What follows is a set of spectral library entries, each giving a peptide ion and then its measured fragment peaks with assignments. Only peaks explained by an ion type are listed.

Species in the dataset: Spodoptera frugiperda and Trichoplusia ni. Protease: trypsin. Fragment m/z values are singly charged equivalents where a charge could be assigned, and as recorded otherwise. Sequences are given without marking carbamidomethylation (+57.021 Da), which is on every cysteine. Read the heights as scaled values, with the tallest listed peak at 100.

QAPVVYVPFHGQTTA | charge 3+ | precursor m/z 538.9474
120.081	19	immonium F
136.076	61	immonium Y
172.109	17	a2
182.093	19	b2-H2O
191.102	28	y2
200.103	18	b2
280.130	8	b3-NH3
296.197	35	int PVV
323.147	8	int HGQ
378.214	8	b4-H2O
379.200	22	b4-NH3
382.188	20	int PFH
459.261	27	int PVVY
477.283	27	b5-H2O
495.294	35	b5
567.269	23	int PFHGQ
614.291	8	y6
640.344	52	b6-H2O
658.356	57	b6
668.320	19	int PFHGQT
761.359	8	y7
858.413	100	y8
Confidence: 0.99